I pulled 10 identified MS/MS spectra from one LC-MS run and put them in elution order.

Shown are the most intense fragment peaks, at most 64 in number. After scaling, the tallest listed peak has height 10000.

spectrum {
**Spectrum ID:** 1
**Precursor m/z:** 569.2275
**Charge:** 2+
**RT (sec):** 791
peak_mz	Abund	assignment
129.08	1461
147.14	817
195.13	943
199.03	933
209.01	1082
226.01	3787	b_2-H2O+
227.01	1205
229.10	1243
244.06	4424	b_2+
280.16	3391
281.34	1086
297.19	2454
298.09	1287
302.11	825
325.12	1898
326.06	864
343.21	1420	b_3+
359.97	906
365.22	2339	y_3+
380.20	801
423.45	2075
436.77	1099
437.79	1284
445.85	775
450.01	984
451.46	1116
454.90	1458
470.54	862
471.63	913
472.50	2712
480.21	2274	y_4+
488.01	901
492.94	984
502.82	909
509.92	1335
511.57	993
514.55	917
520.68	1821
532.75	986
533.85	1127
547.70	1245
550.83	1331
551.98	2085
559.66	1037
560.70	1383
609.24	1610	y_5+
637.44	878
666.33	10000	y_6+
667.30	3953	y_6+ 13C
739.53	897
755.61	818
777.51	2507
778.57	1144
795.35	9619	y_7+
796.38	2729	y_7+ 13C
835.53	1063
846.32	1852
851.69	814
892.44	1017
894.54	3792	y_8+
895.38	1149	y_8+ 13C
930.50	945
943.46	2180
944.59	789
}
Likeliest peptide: ENVEGEDCSR (99%)
Monoisotopic mass: 1136.4404 Da
Share of listed intensity explained: 41%
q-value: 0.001
Order not fixed by the main ion series: E1-N2, C8-R10

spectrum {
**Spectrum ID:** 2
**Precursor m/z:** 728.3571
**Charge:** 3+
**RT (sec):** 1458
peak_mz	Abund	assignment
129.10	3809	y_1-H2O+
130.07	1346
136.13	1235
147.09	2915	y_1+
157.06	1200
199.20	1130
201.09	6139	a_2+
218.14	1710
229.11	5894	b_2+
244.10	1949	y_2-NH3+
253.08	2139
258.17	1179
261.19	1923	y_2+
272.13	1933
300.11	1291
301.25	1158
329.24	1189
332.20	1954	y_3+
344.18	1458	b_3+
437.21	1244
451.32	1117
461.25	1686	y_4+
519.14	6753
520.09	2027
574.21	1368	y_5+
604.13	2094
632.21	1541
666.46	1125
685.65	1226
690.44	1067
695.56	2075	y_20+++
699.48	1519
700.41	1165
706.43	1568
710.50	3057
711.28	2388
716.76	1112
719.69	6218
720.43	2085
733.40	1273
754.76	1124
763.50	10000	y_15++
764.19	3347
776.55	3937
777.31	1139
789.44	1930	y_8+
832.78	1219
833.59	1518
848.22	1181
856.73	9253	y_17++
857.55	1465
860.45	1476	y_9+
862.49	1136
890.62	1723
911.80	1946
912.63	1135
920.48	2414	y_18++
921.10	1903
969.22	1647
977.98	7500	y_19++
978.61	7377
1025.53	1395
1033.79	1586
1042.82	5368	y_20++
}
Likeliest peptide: VEDQGEPRPSLDAGSAIEANK (99%)
Monoisotopic mass: 2182.0502 Da
Share of listed intensity explained: 44%
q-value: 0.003
Order not fixed by the main ion series: G5-E6, P7-D12, G14-A16

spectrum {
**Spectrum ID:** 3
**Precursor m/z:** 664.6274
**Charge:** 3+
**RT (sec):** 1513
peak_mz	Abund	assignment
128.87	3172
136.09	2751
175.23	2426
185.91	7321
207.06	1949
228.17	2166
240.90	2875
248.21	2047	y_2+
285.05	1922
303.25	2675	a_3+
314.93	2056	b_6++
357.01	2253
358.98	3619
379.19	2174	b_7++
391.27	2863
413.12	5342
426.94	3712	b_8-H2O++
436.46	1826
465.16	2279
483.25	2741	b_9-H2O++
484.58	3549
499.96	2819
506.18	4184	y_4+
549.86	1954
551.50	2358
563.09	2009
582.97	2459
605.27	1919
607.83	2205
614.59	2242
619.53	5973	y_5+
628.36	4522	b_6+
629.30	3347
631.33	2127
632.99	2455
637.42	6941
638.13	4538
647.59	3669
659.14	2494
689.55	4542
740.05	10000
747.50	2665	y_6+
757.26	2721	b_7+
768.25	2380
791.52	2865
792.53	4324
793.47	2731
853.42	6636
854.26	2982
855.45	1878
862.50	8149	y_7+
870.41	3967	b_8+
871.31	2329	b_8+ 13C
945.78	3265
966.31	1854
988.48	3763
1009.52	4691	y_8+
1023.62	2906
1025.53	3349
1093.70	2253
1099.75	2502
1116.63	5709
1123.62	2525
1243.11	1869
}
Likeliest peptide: QSDCHGEIIM[Oxidation]DQLEETK (99%)
Monoisotopic mass: 1990.8612 Da
Share of listed intensity explained: 26%
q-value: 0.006
Order not fixed by the main ion series: Q1-G6, T16-K17

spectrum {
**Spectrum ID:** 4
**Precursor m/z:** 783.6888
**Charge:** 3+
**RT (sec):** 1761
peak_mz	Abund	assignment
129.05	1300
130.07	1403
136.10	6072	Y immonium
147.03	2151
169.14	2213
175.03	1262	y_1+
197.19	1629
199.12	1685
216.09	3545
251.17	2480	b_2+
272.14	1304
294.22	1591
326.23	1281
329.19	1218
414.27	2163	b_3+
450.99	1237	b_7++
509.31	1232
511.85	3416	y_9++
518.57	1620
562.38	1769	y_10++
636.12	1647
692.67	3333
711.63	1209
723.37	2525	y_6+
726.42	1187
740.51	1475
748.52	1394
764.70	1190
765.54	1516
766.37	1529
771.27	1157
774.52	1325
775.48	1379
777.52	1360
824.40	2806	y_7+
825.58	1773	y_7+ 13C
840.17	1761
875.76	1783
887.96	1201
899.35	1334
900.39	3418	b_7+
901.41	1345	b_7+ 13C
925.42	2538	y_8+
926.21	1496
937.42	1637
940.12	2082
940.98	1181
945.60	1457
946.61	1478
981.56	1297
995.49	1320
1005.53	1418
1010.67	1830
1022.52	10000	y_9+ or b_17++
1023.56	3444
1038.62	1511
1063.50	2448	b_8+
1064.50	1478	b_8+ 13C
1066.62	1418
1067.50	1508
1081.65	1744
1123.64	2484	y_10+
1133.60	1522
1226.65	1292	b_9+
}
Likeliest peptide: LHYPIM[Oxidation]EYYTPTTSSENMR (99%)
Monoisotopic mass: 2348.0453 Da
Share of listed intensity explained: 40%
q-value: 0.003
Order not fixed by the main ion series: L1-H2, P4-E7, S14-M18

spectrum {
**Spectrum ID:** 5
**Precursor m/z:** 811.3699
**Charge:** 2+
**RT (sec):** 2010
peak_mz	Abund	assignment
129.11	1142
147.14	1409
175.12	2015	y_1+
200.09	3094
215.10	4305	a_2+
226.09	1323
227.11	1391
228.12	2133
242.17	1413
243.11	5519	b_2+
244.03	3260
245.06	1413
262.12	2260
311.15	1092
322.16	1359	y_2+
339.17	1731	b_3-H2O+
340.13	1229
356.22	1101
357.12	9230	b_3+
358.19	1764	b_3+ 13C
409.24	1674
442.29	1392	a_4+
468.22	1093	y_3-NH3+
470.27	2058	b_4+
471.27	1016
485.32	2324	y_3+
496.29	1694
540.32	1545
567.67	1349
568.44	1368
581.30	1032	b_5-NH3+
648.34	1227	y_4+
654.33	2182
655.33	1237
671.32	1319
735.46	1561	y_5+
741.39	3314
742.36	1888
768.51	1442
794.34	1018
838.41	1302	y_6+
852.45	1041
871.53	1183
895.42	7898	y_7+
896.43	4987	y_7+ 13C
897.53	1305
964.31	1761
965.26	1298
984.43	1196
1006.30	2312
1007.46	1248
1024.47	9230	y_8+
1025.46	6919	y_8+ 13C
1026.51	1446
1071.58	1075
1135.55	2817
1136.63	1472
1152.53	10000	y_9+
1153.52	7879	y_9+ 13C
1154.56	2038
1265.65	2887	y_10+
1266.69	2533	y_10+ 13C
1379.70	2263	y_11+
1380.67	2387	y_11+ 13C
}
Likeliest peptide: IENLQEGCSYYFR (99%)
Monoisotopic mass: 1620.7242 Da
Share of listed intensity explained: 60%
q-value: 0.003
Order not fixed by the main ion series: I1-E2

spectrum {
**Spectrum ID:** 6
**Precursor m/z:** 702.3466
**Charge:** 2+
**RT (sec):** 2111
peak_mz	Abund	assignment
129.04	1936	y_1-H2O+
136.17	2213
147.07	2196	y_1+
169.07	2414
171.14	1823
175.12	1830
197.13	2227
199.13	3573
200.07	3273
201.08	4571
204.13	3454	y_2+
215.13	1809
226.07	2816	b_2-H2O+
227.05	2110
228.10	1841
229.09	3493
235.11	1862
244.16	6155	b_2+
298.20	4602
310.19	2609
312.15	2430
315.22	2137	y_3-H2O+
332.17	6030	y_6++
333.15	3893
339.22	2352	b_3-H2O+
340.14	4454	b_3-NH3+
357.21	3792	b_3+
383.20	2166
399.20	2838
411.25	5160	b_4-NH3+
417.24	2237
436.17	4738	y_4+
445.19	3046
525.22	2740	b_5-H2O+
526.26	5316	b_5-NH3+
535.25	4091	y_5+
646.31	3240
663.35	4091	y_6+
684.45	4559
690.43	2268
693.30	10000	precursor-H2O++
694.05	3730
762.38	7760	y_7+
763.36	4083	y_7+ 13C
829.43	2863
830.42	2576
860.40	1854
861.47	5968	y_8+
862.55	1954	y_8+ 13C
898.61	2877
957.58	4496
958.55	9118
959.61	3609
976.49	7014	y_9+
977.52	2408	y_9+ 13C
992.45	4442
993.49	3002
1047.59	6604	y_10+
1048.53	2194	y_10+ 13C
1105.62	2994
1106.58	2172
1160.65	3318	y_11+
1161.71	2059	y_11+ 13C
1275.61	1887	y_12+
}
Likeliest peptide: QDLADVVQVCEGK (99%)
Monoisotopic mass: 1402.6762 Da
Share of listed intensity explained: 51%
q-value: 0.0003
Order not fixed by the main ion series: C10-E11

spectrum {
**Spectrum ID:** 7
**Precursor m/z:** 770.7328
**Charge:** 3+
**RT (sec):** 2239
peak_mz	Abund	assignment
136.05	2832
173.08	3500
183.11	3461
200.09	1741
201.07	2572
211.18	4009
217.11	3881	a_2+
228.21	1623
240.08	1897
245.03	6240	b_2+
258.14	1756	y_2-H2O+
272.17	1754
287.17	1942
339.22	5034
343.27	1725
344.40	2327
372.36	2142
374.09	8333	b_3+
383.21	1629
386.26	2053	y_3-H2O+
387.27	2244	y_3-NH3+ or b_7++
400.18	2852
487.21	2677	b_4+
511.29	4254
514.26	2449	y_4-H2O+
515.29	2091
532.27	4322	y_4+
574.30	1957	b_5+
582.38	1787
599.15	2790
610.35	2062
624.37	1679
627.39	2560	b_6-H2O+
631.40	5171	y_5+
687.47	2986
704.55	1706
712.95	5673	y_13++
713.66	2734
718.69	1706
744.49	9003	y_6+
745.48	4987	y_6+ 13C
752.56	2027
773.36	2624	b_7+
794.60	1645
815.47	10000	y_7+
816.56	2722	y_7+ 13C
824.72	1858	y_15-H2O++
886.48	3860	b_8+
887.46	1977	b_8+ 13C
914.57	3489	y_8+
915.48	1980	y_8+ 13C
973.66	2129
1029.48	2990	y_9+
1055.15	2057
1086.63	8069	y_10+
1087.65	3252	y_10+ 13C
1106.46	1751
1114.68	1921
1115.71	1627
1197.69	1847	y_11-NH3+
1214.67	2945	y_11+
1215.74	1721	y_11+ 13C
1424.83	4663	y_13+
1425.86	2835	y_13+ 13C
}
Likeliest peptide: DEELSAQLPLQGDVALVQQEK (99%)
Monoisotopic mass: 2309.1751 Da
Share of listed intensity explained: 61%
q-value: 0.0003
Order not fixed by the main ion series: D1-E2, A6-Q7, P9-L10, Q18-K21

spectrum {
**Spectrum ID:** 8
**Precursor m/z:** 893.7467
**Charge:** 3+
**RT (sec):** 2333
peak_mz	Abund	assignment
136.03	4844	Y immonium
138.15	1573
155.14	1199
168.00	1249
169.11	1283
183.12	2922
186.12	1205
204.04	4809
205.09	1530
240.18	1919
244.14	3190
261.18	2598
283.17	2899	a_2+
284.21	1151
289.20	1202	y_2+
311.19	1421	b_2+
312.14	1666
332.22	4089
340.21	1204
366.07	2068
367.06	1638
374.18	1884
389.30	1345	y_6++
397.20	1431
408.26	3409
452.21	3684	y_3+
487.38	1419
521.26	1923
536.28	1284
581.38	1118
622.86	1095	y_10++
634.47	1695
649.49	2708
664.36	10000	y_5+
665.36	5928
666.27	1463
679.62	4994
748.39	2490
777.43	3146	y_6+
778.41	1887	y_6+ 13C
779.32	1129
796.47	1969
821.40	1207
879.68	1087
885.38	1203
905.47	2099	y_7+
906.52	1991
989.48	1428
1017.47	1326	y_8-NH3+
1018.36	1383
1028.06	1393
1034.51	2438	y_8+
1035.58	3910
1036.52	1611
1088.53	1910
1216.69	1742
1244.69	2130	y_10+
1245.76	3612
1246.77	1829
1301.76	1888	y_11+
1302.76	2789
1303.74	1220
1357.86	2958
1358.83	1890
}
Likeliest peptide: YFYDQCPAVAGYGPIEQLPDYNR (99%)
Monoisotopic mass: 2678.2111 Da
Share of listed intensity explained: 29%
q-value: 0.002
Order not fixed by the main ion series: Y1-F2, Y3-Y12, P14-I15, P19-D20, N22-R23

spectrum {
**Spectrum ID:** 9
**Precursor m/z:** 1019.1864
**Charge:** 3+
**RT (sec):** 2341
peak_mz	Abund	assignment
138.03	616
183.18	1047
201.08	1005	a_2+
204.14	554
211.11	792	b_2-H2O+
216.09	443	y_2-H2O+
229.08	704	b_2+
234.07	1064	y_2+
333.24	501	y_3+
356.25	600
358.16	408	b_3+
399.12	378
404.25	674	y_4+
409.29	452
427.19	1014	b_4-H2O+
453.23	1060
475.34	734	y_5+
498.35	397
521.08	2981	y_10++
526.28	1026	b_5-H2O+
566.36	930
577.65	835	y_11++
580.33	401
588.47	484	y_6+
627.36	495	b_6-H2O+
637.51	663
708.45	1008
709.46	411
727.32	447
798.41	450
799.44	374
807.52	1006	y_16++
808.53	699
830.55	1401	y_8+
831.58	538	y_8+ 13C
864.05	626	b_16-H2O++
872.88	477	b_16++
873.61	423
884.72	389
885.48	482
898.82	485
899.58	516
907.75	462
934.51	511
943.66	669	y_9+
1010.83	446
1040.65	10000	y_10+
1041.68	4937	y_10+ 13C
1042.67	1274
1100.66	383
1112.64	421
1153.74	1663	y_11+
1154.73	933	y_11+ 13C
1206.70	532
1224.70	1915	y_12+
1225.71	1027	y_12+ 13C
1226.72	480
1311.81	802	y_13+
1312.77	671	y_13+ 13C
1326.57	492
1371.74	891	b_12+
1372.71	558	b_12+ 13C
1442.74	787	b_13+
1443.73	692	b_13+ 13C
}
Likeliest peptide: EVESVTPEHCIFASNTSALPINQIAAVSK (99%)
Monoisotopic mass: 3054.5332 Da
Share of listed intensity explained: 71%
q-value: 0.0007
Order not fixed by the main ion series: E1-V2, S4-F12, S14-T16, N22-Q23, S28-K29

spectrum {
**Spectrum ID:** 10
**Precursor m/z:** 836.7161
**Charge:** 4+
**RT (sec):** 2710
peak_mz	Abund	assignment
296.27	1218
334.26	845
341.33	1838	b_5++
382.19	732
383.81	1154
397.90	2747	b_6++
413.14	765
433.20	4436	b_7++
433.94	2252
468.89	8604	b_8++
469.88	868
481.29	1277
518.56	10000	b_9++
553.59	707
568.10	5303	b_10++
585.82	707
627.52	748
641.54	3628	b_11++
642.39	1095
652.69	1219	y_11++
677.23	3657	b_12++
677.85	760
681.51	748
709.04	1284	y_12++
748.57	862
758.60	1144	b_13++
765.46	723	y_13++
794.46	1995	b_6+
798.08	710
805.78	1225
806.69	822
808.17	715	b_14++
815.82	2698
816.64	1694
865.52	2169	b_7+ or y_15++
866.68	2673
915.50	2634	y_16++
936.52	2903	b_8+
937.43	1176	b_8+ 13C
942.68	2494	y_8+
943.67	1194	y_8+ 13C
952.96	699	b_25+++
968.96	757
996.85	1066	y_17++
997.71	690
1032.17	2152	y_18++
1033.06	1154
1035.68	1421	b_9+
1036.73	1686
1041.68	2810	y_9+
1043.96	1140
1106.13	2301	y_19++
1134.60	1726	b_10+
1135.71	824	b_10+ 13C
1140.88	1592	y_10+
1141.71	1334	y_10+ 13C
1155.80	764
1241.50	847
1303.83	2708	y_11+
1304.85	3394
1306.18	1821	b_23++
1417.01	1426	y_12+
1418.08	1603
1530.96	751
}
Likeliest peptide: HYHENIAAVVFAYVVTLIYVVHAVFSLIR (99%)
Monoisotopic mass: 3342.8281 Da
Share of listed intensity explained: 69%
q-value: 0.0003
Order not fixed by the main ion series: H1-N5, V15-T16, H22-A23, V24-F25, S26-R29

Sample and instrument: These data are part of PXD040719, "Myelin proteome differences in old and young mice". organism=Mus musculus. Conditions of this sample: strain: C57BL/6J; material: sciatic nerve myelin fraction (pooled nerves); extract: myelin isolated by sucrose gradient ultracentrifugation. Proteins were proteolysed with trypsin. Instrument: Orbitrap Fusion Lumos (fragmentation by HCD). Fragment m/z values are accurate only to about 0.5.